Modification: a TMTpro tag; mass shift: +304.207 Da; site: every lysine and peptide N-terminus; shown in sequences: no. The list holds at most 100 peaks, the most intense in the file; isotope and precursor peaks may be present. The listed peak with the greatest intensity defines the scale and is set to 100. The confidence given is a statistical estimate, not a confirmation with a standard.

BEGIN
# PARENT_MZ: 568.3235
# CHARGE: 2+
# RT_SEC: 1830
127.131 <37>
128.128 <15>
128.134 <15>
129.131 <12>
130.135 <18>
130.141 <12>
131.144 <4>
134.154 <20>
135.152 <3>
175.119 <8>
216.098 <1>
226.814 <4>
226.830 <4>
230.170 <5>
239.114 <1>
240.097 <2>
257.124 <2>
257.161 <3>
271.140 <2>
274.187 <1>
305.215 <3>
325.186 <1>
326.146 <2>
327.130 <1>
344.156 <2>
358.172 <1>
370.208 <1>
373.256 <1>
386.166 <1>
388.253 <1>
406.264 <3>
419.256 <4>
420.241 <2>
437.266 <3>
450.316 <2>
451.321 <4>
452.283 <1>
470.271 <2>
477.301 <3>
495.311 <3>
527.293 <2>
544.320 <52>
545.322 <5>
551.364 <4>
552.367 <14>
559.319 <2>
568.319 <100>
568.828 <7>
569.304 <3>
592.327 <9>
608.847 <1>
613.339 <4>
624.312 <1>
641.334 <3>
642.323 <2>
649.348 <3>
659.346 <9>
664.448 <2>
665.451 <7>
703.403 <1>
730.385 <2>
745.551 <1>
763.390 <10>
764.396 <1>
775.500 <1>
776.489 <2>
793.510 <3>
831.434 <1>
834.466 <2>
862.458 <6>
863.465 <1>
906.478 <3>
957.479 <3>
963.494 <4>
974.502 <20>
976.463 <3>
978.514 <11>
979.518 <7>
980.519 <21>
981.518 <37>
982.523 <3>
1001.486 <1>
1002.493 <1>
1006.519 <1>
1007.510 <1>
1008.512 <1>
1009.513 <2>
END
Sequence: TAN[Deamidated]GNVVR
Match probability: 99%
Formula: C41[13C]7H83N13[15N]2O16
Monoisotopic mass: 1134.6318 Da
Precursor mass error: +0.6 ppm
Share of listed intensity explained: 63%
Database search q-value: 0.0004
Observed mass: 1134.632 Da
Stretches of unproven order: none
Identified fragments:
- 127.131: reporter ion
- 128.128: reporter ion
- 128.134: reporter ion
- 129.131: reporter ion
- 130.135: reporter ion
- 130.141: reporter ion
- 131.144: reporter ion
- 134.154: reporter ion
- 135.152: reporter ion
- 175.119: y1+
- 257.161: y2-NH3+
- 271.140: int. GNV
- 274.187: y2+
- 305.215: intact tag
- 370.208: int. GNVV
- 373.256: y3+
- 386.166: int. N[Deamidated]GNV
- 406.264: b1+
- 470.271: y4-NH3+
- 477.301: b2+
- 527.293: y5-NH3+
- 544.320: y5+
- 545.322: y5+ isotope
- 559.319: precursor-H2O++
- 568.319: precursor++
- 592.327: b3+
- 642.323: y6-NH3+
- 649.348: b4+
- 659.346: y6+
- 730.385: y7+
- 763.390: b5+
- 764.396: b5+ isotope
- 834.466: a6+
- 862.458: b6+
- 863.465: b6+ isotope

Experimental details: The sample was digested using trypsin. The instrument in this experiment was Orbitrap Fusion Lumos.